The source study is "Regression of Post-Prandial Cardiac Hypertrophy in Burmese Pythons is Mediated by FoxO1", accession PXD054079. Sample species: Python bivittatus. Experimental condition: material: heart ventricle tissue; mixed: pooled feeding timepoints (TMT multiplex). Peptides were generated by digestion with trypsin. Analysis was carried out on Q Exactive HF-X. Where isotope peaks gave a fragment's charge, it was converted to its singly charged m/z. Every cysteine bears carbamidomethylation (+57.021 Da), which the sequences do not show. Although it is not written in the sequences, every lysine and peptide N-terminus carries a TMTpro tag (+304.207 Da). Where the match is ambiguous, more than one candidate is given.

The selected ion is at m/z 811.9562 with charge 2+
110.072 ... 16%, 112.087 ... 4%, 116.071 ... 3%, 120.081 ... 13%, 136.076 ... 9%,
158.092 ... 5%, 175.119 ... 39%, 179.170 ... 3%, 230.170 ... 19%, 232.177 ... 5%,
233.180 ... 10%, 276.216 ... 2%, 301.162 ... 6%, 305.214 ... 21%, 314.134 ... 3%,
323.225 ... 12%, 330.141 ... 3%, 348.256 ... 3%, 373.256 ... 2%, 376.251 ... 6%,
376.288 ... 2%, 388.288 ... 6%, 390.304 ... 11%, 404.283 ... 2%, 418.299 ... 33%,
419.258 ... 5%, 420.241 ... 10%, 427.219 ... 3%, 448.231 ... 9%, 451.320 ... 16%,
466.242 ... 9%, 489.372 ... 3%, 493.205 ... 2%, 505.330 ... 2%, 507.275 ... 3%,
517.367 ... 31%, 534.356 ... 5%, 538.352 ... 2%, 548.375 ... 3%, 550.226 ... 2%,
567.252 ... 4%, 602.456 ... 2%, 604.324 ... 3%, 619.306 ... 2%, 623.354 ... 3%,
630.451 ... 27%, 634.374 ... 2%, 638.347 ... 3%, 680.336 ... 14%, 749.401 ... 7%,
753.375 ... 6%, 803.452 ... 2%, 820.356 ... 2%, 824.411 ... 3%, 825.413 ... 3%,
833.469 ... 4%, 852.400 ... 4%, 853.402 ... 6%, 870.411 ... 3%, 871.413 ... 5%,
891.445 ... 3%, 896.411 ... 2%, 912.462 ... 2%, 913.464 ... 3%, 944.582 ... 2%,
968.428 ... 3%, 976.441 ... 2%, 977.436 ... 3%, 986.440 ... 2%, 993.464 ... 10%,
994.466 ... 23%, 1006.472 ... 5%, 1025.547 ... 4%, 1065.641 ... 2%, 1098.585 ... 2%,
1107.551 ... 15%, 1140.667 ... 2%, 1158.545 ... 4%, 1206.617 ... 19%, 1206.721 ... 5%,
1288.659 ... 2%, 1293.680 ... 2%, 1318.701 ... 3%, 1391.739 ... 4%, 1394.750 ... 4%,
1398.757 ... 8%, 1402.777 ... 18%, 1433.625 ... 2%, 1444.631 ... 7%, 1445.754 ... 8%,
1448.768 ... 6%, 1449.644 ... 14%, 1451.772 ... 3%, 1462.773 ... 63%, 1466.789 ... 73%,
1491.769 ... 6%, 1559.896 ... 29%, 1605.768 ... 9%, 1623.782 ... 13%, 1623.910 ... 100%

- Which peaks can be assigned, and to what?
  {"imm(R-NH3)": 112.087, "imm(Y)": 136.076, "y1-NH3": 158.092, "y1": 175.119, "tag ion": 305.214, "PSE internal": 314.134, "y3-NH3": 330.141, "a1": 390.304, "b1": 418.299, "IPSE internal": 427.219, "a2": 489.372, "y4-NH3": 493.205, "b2": 517.367, "y5-NH3": 550.226, "y5": 567.252, "a3": 602.456, "b3": 630.451, "y6": 680.336, "p-NH3++": 803.452, "y8": 896.411, "y9-NH3": 976.441, "y9": 993.464}

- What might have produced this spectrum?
  LVIPSELGYGDR
Certainty: high, 99%
Runners-up: none close

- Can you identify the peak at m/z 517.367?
  The peak at m/z 517.367 comes from b2, that is, the first 2 residues (LV), charge 1+.